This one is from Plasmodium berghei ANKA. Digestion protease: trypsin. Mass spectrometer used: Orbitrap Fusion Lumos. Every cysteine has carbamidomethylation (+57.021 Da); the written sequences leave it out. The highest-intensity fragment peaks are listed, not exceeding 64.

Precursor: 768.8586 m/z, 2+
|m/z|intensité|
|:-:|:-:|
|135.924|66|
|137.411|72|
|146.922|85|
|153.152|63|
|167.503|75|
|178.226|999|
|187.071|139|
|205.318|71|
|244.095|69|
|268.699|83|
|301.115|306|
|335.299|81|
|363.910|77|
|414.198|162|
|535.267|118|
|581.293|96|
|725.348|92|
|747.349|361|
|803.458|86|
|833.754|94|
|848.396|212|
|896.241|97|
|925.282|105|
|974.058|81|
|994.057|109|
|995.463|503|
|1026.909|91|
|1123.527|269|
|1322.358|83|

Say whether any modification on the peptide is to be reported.
None to report.

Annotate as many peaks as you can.
535.267: y4; 747.349: y6 +PD; 848.396: y7 +T; 995.463: y8 +F; 1123.527: y9 +Q; 187.071: b2 +DA; 301.115: b3 +N; 414.198: b4 +L

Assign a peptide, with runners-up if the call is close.
DANLQFTPDICSR
Reliability: secure

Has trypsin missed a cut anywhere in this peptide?
None present.

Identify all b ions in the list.
b2, b3 and b4.